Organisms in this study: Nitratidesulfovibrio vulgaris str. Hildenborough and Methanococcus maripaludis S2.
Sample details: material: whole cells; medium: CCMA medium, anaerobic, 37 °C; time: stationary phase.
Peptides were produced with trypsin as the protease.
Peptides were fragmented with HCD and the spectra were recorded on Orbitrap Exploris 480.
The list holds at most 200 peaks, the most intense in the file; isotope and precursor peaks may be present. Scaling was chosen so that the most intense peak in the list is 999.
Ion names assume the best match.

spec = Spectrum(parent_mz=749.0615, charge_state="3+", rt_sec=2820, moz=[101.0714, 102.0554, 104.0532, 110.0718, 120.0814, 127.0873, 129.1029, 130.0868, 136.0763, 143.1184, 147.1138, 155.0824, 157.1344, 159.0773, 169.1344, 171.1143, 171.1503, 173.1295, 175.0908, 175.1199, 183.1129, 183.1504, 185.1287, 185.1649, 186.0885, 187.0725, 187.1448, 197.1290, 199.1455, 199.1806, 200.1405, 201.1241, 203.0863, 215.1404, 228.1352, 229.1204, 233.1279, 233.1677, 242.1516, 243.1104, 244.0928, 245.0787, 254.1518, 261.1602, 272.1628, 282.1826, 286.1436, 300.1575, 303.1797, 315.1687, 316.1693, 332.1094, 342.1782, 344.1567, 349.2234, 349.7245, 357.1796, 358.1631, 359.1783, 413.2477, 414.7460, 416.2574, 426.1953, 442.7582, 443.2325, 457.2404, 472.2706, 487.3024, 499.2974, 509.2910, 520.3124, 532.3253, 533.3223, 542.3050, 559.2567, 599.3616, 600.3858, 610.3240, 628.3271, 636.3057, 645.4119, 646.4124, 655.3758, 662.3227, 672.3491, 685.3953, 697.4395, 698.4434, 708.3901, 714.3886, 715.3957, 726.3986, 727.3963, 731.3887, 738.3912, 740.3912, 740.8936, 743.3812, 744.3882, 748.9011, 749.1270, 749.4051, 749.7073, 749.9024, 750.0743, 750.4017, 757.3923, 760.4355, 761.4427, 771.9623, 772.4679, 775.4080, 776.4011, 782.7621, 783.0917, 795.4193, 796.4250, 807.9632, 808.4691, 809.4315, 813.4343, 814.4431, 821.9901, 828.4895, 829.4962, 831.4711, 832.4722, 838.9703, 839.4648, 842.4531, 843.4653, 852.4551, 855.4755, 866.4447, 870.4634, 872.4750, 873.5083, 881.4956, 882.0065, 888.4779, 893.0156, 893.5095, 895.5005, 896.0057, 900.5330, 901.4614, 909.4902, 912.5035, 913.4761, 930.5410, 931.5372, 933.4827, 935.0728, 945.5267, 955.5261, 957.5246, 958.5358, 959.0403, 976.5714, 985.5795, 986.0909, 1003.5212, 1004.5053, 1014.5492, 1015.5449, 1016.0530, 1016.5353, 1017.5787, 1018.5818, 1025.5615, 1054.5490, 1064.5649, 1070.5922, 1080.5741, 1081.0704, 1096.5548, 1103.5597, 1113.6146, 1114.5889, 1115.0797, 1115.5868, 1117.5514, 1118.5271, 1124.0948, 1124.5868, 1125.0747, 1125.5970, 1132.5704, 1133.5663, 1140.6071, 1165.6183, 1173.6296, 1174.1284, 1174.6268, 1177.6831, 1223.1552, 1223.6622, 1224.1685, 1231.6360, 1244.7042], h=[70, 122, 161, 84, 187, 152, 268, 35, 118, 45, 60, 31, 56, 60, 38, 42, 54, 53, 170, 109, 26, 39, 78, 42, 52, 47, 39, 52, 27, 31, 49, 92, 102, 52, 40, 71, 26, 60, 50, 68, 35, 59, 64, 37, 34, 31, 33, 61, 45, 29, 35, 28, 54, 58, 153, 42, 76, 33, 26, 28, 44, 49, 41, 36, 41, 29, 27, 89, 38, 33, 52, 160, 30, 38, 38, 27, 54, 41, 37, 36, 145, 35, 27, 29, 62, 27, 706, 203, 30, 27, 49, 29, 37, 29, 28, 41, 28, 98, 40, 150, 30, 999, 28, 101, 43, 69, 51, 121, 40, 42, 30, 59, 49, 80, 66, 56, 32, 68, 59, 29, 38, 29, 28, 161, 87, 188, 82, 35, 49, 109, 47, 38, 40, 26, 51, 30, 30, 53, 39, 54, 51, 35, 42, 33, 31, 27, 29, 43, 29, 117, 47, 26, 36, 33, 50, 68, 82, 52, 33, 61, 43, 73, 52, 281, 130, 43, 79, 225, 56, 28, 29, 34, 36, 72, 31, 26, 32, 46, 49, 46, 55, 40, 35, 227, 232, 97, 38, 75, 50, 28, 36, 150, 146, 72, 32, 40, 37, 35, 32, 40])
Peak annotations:
m/z 101.0714: imm Q
m/z 102.0554: imm E
m/z 104.0532: imm M
m/z 120.0814: imm F
m/z 157.1344: a2
m/z 175.1199: y1
m/z 185.1287: b2
m/z 244.0928: int. ADG
m/z 272.1628: a3
m/z 282.1826: int. PLA
m/z 286.1436: int. EVG
m/z 300.1575: b3
m/z 303.1797: y2
m/z 349.2234: y6^2
m/z 349.7245: y6^2 13C
m/z 357.1796: b4
m/z 358.1631: int. LDE
m/z 414.7460: y7^2
m/z 487.3024: y4
m/z 600.3858: y5
m/z 610.3240: b7-18
m/z 628.3271: b7
m/z 697.4395: y6
m/z 698.4434: y6 13C
m/z 743.3812: parent-17^3
m/z 757.3923: b8-18
m/z 775.4080: b8
m/z 809.4315: y14^2
m/z 828.4895: y7
m/z 829.4962: y7 13C
m/z 888.4779: b9
m/z 957.5246: y8
m/z 958.5358: y8 13C
m/z 1003.5212: b10
m/z 1014.5492: y9
m/z 1015.5449: y9 13C
m/z 1113.6146: y10
m/z 1132.5704: b11
m/z 1133.5663: b11 13C
m/z 1231.6360: b12
Potential peptides:
1) LADGGTLFLDEVGEMPLAIQR, probability 99%
Formula: C99H161N25O32S
Calculated monoisotopic mass: 2244.1460 Da
Cleavages seen: 16 of 20
Source protein: Sigma-54 dependent DNA-binding response regulator (DVU_3023, Q726T3)
Location: 231-251
Protein's organism: Nitratidesulfovibrio vulgaris
Observed mass: 2244.163 Da
Residues the ladder does not order: L1-A2, G5-L7, A18-I19
Probably co-isolated: AMLQDIAVLTGGQVVSEDMGIKLENISVADLGTAKR [z=5] - b2 203.0863, b3 316.1693, y5 532.3253, b5 559.2567, y6 645.4119, y7 760.4355, y8 831.4711, b8 842.4531, y9 930.5410, y10 1017.5787, y12 1244.7042